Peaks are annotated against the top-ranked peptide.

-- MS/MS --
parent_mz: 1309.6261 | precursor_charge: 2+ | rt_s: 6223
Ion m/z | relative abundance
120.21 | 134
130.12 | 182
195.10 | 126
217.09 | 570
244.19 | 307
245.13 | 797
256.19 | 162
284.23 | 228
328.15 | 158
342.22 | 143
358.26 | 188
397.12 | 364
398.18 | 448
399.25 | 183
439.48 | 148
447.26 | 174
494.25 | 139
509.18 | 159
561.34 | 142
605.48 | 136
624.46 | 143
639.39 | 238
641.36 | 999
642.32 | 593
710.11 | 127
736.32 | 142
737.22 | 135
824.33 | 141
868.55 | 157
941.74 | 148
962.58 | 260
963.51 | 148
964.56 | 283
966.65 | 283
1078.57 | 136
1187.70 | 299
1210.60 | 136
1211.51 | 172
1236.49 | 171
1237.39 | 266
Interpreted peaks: 244.19: y2 | 358.26: y3 | 962.58: y8 | 868.55: y15^2 | 1187.70: y21^2 | 245.13: b2 | 342.22: b3 | 1210.60: b11 | 130.12: y1-NH3 | 736.32: b7-H2O | 964.56: b9-H2O | 217.09: a2 | 641.36: y5 or b6 | 963.51: y8 M+1
Likeliest peptide: FPPPSDLEVEVPYADGTYPWNPK [fairly confident]
Modifications: none; Formula: C124H172N26O37; Explained intensity: 47%; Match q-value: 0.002; Protein match: Uncharacterized protein (FOXG_07675, A0A0J9V1F0); Residues: 168-190; Taxon: Fusarium oxysporum; Order not fixed by the main ion series: F1-P2, P4-E8, V9-V11, P12-D15, G16-W20, P22-K23

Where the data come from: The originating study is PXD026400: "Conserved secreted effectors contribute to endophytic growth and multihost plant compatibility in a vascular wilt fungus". Origin (species): Fusarium oxysporum f. sp. lycopersici 4287. Experimental condition: strain: 4287; extract: secreted proteins, 3 kDa cutoff concentrate, in-gel trypsin digest. Protease used: trypsin. Acquisition was done on LTQ Orbitrap Elite. Fragment m/z values are accurate only to about 0.5.